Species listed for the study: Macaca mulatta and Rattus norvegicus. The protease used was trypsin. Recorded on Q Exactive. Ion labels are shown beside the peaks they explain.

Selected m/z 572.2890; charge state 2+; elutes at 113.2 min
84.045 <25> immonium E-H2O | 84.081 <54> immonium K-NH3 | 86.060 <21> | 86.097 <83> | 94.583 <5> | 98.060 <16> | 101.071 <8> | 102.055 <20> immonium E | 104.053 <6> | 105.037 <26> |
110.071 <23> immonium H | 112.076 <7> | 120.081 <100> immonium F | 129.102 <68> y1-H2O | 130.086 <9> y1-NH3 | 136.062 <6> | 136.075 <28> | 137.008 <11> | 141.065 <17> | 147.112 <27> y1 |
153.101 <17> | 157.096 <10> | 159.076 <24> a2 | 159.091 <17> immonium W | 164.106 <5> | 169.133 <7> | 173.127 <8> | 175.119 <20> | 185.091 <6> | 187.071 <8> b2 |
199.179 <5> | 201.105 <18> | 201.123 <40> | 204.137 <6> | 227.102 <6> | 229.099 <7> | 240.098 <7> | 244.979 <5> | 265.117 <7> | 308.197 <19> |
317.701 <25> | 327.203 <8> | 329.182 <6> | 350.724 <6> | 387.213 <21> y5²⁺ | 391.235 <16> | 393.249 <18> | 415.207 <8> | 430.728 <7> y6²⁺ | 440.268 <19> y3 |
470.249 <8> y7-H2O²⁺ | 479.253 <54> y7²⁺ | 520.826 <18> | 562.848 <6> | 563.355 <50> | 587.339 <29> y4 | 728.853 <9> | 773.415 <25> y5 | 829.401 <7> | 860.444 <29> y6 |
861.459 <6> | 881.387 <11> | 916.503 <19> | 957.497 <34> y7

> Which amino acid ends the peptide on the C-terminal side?
It is lysine (K).

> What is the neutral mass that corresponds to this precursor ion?
Neutral mass = 2 × (m/z − 1.00728) = 1142.563 Da.

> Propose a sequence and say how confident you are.
GEPSWFHRK
How sure: 0.99
Alternative assignments: none in contention

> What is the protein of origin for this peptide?
Transgelin-3 (Tagln3, P37805, Rattus norvegicus), residues 146 to 154; number of other genes with the same peptide: 2.